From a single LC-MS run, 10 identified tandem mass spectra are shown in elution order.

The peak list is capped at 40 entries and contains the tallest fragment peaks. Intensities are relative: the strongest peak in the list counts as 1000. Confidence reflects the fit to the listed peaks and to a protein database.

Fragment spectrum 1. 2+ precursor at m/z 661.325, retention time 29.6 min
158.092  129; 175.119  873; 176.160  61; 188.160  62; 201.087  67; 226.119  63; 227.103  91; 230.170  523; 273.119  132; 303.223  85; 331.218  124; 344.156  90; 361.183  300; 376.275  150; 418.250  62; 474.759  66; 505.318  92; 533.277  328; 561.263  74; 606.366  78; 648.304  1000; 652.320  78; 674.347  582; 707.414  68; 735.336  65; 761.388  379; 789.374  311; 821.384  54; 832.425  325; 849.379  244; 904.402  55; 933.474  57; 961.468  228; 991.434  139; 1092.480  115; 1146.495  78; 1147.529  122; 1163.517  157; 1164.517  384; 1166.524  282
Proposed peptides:
1. (+229.16)-TSDDLAEADR - 99%
Matched intensity: 74%; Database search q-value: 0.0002
Labelled peaks:
158.092  y1-NH3
175.119  y1
201.087  internal-AE
230.170  whole tag
273.119  y2-NH3
303.223  a1
331.218  b1
344.156  y3-NH3
361.183  y3
418.250  b2
533.277  b3
561.263  y5
648.304  b4
652.320  precursor-H2O^2+
674.347  y6
761.388  b5
789.374  y7
832.425  b6
904.402  y8
933.474  a7
961.468  b7
991.434  y9
1147.529  b9

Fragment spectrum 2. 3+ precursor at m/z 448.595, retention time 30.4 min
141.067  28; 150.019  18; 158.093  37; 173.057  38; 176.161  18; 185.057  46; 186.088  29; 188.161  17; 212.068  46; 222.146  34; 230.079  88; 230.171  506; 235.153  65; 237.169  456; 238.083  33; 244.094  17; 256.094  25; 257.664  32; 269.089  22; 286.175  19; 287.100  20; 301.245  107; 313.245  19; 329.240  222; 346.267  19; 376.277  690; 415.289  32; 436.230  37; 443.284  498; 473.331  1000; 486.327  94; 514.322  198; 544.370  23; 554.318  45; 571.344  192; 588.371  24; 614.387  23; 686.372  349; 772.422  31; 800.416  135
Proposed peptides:
1. (+229.16)-VNAGDNAPK(+229.16) - 99%
Matched intensity: 90%; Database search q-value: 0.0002
Labelled peaks:
158.093  internal-NA-CO
173.057  internal-GD
186.088  internal-NA
230.079  internal-DN
230.171  whole tag
237.169  y2^2+
244.094  internal-AGD
287.100  internal-GDN
301.245  a1
329.240  b1
376.277  y1
415.289  a2
443.284  b2
473.331  y2
486.327  a3
514.322  b3
544.370  y3
554.318  b4-NH3
571.344  b4
686.372  b5
772.422  a6
800.416  b6

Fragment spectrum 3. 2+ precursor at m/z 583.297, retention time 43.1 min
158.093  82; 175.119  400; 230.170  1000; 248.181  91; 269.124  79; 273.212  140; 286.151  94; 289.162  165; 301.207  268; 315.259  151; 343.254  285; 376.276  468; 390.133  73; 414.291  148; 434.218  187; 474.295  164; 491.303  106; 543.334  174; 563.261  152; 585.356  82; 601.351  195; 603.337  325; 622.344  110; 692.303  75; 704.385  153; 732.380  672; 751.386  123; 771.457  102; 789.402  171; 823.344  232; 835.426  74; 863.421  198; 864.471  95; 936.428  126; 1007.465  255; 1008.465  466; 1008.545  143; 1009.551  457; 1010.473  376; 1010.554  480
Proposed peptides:
1. (+229.16)-LMEEMQR - 99%
Matched intensity: 47%; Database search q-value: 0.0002
Labelled peaks:
158.093  y1-NH3
175.119  y1
230.170  whole tag
286.151  y2-NH3
315.259  a1
343.254  b1
390.133  internal-MEE
434.218  y3
474.295  b2
563.261  y4
603.337  b3
692.303  y5
704.385  a4
732.380  b4
823.344  y6
835.426  a5
863.421  b5

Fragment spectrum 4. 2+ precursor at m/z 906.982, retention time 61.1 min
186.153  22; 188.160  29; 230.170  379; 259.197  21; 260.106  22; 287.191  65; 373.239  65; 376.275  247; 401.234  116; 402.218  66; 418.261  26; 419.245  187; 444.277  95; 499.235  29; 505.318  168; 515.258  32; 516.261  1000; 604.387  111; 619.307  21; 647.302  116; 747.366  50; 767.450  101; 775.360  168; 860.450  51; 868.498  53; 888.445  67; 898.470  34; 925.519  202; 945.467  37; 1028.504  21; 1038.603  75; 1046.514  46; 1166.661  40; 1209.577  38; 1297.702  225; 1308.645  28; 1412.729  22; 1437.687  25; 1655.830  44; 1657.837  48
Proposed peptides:
1. (+229.16)-GNDMQIGTYVEK(+229.16) - 99%
Matched intensity: 87%; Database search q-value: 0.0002
Labelled peaks:
230.170  whole tag
259.197  a1
260.106  internal-MQ
287.191  b1
373.239  a2
376.275  y1
401.234  b2
499.235  b3-NH3
505.318  y2
516.261  b3
604.387  y3
619.307  a4
647.302  b4
747.366  a5
767.450  y4
775.360  b5
860.450  a6
868.498  y5
888.445  b6
898.470  precursor-NH3^2+
925.519  y6
945.467  b7
1028.504  b8-H2O
1038.603  y7
1046.514  b8
1166.661  y8
1209.577  b9
1297.702  y9
1308.645  b10
1412.729  y10
1437.687  b11

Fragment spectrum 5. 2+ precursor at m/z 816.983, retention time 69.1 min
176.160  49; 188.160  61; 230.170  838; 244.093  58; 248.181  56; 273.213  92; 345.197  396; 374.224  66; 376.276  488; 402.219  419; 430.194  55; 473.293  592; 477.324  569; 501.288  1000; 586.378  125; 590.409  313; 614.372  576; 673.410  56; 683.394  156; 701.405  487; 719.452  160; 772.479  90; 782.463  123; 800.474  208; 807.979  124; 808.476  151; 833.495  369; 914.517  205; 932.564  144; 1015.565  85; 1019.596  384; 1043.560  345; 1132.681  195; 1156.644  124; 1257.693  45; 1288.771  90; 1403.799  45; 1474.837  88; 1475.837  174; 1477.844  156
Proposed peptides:
1. (+229.16)-DGVISVNEITK(+229.16) - 99%
Matched intensity: 93%; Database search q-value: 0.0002
Labelled peaks:
230.170  whole tag
244.093  internal-NE
345.197  b1
374.224  a2
376.276  y1
402.219  b2
430.194  internal-SVNE
473.293  a3
477.324  y2
501.288  b3
586.378  a4
590.409  y3
614.372  b4
673.410  a5
683.394  b5-H2O
701.405  b5
719.452  y4
772.479  a6
782.463  b6-H2O
800.474  b6
807.979  precursor-H2O^2+
808.476  precursor-NH3^2+
833.495  y5
914.517  b7
932.564  y6
1015.565  a8
1019.596  y7
1043.560  b8
1132.681  y8
1156.644  b9
1257.693  b10
1288.771  y10

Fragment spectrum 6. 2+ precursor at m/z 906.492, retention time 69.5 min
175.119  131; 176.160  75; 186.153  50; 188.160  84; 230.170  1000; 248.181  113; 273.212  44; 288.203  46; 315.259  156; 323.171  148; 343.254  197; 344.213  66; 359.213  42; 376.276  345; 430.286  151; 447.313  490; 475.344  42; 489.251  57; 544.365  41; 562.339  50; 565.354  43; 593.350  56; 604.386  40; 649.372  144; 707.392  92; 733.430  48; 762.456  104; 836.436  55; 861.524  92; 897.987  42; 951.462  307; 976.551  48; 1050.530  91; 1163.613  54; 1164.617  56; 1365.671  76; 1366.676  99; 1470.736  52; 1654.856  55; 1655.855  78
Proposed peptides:
1. (+229.16)-LSYNEDVLSDAK(+229.16) - 99%
Matched intensity: 76%; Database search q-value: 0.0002
Labelled peaks:
230.170  whole tag
315.259  a1
343.254  b1
376.276  y1
430.286  b2
447.313  y2
562.339  y3
565.354  a3
593.350  b3
649.372  y4
707.392  b4
762.456  y5
836.436  b5
861.524  y6
897.987  precursor-NH3^2+
951.462  b6
976.551  y7
1050.530  b7
1163.613  b8
1164.617  b8 M+1
1365.671  b10
1366.676  b10 M+1

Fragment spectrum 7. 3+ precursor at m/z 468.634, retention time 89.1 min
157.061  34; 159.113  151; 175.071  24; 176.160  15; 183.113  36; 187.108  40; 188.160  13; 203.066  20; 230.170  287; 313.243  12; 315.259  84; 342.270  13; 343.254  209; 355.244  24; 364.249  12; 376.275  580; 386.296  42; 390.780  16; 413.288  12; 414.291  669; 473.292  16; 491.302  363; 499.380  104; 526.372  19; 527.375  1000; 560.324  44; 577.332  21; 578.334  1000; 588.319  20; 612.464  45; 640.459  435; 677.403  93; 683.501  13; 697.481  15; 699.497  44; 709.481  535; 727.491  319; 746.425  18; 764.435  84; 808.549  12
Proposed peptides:
1. (+229.16)-IALLSVSDK(+229.16) - 99%
Matched intensity: 96%; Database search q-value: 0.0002
Labelled peaks:
159.113  internal-SV-CO
175.071  internal-SD-CO
187.108  internal-SV
203.066  internal-SD
230.170  whole tag
315.259  a1
343.254  b1
376.275  y1
386.296  a2
414.291  b2
473.292  y2-H2O
491.302  y2
499.380  a3
527.375  b3
560.324  y3-H2O
578.334  y3
612.464  a4
640.459  b4
677.403  y4
699.497  a5
709.481  b5-H2O
727.491  b5
746.425  y5-H2O
764.435  y5
808.549  b6-H2O

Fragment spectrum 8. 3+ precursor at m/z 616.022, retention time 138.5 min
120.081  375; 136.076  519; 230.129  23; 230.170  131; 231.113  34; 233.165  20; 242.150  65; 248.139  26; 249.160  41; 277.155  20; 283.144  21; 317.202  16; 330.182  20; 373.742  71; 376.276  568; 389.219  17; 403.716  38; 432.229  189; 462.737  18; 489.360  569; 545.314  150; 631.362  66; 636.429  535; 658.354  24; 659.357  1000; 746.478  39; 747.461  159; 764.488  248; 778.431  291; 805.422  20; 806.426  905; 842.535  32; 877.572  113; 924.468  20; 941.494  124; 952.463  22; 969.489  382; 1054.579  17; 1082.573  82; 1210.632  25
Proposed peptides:
1. (+229.16)-SDLNFYLQFLK(+229.16) - 99%
Matched intensity: 95%; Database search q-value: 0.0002
Labelled peaks:
120.081  imm F
136.076  imm Y
230.170  whole tag
242.150  internal-LQ
249.160  internal-YL-CO
277.155  internal-YL
317.202  b1
376.276  y1
389.219  internal-LQF
432.229  b2
489.360  y2
545.314  b3
631.362  a4
636.429  y3
659.357  b4
746.478  y4-H2O
747.461  y4-NH3
764.488  y4
778.431  a5
806.426  b5
877.572  y5
941.494  a6
952.463  b6-NH3
969.489  b6
1054.579  a7
1082.573  b7
1210.632  b8

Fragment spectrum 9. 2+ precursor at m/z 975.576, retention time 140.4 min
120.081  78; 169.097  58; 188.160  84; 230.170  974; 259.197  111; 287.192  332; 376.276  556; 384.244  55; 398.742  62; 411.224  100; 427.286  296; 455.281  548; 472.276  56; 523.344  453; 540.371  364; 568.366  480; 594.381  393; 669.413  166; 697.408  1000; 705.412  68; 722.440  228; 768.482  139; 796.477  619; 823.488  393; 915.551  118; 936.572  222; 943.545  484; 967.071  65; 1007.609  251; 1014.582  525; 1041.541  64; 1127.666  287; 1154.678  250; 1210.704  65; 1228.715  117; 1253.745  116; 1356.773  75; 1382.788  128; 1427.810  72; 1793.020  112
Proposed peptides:
1. (+229.16)-GPAIEVFALTQAFK(+229.16) - 99%
Matched intensity: 96%; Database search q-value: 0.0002
Labelled peaks:
120.081  imm F
169.097  internal-PA
230.170  whole tag
259.197  a1
287.192  b1
376.276  y1
384.244  b2
411.224  internal-PAIE
427.286  a3
455.281  b3
523.344  y2
540.371  a4
568.366  b4
594.381  y3
669.413  a5
697.408  b5
705.412  y4-NH3
722.440  y4
768.482  a6
796.477  b6
823.488  y5
915.551  a7
936.572  y6
943.545  b7
967.071  precursor-NH3^2+
1007.609  y7
1014.582  b8
1127.666  b9
1154.678  y8
1210.704  b10-H2O
1228.715  b10
1253.745  y9
1356.773  b11
1382.788  y10
1427.810  b12

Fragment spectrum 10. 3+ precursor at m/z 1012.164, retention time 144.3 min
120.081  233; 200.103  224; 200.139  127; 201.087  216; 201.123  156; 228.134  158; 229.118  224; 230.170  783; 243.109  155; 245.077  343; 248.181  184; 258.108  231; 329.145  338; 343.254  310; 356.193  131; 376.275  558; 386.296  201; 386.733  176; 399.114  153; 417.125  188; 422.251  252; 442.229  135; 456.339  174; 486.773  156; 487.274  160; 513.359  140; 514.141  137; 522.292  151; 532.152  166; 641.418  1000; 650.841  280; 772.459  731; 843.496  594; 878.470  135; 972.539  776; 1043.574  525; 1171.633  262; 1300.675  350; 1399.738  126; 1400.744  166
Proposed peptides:
1. (+229.16)-LLGQMAEAQEVQNILDEDGDEDLLF - 90%
Matched intensity: 75%; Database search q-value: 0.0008
Labelled peaks:
120.081  imm F
200.103  internal-AQ
200.139  internal-VQ-CO
201.087  internal-AE
201.123  internal-EV-CO
228.134  internal-VQ
229.118  internal-EV
230.170  whole tag
243.109  internal-QN
245.077  internal-DE
258.108  internal-QE
329.145  internal-EAQ
343.254  b1
356.193  internal-QNI
417.125  internal-DEDG
456.339  b2
513.359  b3
641.418  b4
772.459  b5
843.496  b6
972.539  b7
1043.574  b8
1171.633  b9
1300.675  b10
1399.738  b11
1400.744  b11 M+1

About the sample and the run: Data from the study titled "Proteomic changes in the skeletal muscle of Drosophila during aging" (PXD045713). Origin (species): Drosophila melanogaster. Sample conditions: run type: fraction series; strain: w1118; material: thorax (skeletal muscle), male; mixed conditions: age 1 week and 8 weeks; fraction: 14. The protein sample was treated with trypsin for digestion. The instrument in this experiment was Orbitrap Fusion; ions were fragmented by HCD.